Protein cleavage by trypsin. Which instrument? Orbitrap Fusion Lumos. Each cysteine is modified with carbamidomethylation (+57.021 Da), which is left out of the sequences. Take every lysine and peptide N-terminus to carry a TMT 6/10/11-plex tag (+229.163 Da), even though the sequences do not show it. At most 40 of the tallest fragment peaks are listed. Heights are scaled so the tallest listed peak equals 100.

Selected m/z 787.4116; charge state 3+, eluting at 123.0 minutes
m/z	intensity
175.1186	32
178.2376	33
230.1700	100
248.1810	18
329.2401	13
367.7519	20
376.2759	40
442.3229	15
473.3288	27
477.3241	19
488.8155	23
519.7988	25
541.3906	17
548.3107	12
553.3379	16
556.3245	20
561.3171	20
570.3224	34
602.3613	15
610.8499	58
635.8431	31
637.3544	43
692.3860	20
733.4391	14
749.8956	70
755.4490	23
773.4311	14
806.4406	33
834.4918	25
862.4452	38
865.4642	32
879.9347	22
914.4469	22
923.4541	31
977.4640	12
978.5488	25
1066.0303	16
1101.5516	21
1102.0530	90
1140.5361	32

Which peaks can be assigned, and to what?
y1 +R	175.1186
y5	602.3613
y7 +ME	862.4452
y8 +D	977.4640
y9 +Y	1140.5361
b2²⁺ +FK	367.7519
b4²⁺ +LE	488.8155
b5²⁺ +E	553.3379
b6²⁺ +D	610.8499
b7²⁺ +Y	692.3860
b8²⁺ +D	749.8956
b10²⁺ +ME	879.9347
b11²⁺ +S	923.4541
b11-H2O²⁺	914.4469
whole tag	230.1700

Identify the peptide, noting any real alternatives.
FKLEEDYDMESVLQR
Match confidence: 99%
Alternative assignments: nothing close

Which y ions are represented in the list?
y1, y5, y7, y8 and y9.